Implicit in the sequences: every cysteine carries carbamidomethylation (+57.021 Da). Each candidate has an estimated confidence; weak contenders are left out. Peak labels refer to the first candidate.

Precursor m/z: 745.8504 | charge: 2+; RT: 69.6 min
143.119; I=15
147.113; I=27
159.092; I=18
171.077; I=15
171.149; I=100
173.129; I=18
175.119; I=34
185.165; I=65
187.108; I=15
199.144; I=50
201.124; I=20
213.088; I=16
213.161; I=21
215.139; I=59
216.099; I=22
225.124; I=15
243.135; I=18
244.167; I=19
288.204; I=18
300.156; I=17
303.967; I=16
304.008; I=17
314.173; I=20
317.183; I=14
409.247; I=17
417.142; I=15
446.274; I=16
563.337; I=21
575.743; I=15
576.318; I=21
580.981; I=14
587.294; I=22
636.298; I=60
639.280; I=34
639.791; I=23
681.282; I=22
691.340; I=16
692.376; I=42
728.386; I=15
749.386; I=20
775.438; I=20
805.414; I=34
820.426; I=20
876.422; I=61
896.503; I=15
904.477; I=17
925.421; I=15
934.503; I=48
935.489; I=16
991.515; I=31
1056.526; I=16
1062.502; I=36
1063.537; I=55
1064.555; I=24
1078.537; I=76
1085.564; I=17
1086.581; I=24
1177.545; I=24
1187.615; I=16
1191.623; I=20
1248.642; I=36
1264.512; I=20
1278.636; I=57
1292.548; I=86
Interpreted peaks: {"147.113": "y1 +K", "576.318": "y5", "691.340": "y6 +D", "876.422": "y8 +AN", "1062.502": "y9 +W", "1177.545": "y10 +D", "1292.548": "y11 +D", "199.144": "b2 +VV", "314.173": "b3 +D", "171.149": "a2", "417.142": "internal-DDW", "159.092": "imm W"}
Possible peptides: {"VVDDWANDGW[Oxidation]GLK": "fair"}
Measured neutral mass: 1489.686 Da

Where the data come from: organism=Bos taurus. Conditions of this sample: material: testes parenchyma. Peptides were produced with trypsin as the protease. Mass spectrometer: Q Exactive. Fragmentation method: HCD.